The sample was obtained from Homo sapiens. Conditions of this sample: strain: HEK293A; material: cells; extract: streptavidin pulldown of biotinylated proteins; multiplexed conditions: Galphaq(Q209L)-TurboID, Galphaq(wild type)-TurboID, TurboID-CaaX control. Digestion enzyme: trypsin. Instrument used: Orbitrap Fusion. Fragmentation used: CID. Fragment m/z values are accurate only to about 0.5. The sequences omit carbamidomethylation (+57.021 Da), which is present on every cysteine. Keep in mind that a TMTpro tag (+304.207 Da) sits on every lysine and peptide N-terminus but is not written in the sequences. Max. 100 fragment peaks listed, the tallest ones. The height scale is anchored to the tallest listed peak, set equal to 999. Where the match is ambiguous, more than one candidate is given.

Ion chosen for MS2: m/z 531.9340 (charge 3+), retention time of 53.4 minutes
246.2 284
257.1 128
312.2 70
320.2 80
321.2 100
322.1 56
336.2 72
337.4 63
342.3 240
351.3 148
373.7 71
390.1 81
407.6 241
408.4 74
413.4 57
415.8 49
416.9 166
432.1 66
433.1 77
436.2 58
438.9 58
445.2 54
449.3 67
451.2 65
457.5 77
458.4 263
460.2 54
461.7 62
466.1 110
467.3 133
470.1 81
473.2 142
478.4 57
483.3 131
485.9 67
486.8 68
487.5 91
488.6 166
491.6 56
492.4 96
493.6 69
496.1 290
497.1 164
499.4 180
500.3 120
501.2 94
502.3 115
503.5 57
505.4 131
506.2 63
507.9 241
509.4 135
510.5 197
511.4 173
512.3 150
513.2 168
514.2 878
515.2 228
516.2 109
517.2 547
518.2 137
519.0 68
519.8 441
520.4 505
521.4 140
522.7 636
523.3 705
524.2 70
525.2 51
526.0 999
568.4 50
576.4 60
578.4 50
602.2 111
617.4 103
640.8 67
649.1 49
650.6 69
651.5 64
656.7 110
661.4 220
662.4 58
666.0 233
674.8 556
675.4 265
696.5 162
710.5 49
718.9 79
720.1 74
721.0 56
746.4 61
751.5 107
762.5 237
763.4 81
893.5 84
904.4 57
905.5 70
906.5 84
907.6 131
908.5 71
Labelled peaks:
* 246.2 = y2
* 460.2 = y4
* 517.2 = y5
* 661.4 = y7
* 762.5 = y8
* 893.5 = y9
* 513.2 = b2
* 351.3 = b4++
* 416.9 = b5++
* 467.3 = b6++
* 496.1 = b7++
* 617.4 = b10++
* 674.8 = b11++
* 526.0 = precursor-H2O+++
* 518.2 = y5 iso1
* 662.4 = y7 iso1
* 763.4 = y8 iso1
Likeliest peptide: AHSTMTGSGVDAR
Est. probability: 99%
Formula: C58[13C]7H109N19[15N]2O23S | Calculated mass: 1592.7901 Da | Explained intensity: 28% | Backbone bonds with an ion: 9 of 12 | Protein: Autophagy-related protein 9A (ATG9A, Q7Z3C6) | Protein positions: 668-680 | Taxon: Homo sapiens | Measured neutral mass: 1592.780 Da | Order taken from the database: A1-H2, S3-T4, A12-R13